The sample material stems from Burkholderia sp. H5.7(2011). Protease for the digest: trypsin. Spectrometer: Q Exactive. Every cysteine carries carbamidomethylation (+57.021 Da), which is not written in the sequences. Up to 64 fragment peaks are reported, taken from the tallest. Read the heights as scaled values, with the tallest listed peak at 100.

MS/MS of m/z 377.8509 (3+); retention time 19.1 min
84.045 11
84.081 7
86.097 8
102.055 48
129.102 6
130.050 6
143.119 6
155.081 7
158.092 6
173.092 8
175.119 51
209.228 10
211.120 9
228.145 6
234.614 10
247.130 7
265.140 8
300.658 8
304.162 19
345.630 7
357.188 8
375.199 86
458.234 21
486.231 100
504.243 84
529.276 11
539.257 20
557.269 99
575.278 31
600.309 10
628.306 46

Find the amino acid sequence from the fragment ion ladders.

The precursor is at m/z 377.8509, its charge is 3+, and its neutral mass is 1130.531 Da.

y series read C-terminus first; origin at water plus a proton (19.018):
y1 175.119: +156.101 = R
y2 304.162: +129.043 = E
y3 375.199: +71.037 = A
y4 504.243: +129.044 = E
y5 575.278: +71.035 = A
From the end of the y ladder to the whole peptide (MH+): 556.26 = an unassigned stretch

b ladder (N-terminus first), start = proton (1.007):
b2 228.145: +227.138 = maybe A + R, or L/I + N, or Q + V; order not shown
b3 357.188: +129.043 = E
b4 486.231: +129.043 = E
b5 557.269: +71.038 = A
b6 628.306: +71.037 = A

Reading, N- to C-terminus: {227.138}EEAAEAER (unresolved stretches are given as masses).

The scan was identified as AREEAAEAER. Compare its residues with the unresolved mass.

AR weighs 227.138, for the gap of 227.138.
Its calculated mass is 1130.532 Da, and the precursor gives 1130.531.

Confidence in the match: 0.99
Labelled peaks:
84.045	immonium E-H2O
102.055	immonium E
158.092	y1-NH3
175.119	y1
211.120	b2-NH3
228.145	b2
234.614	b4-H2O²⁺
304.162	y2
357.188	b3
375.199	y3
458.234	a4
486.231	b4
504.243	y4
529.276	a5
539.257	b5-H2O
557.269	b5
575.278	y5
600.309	a6
628.306	b6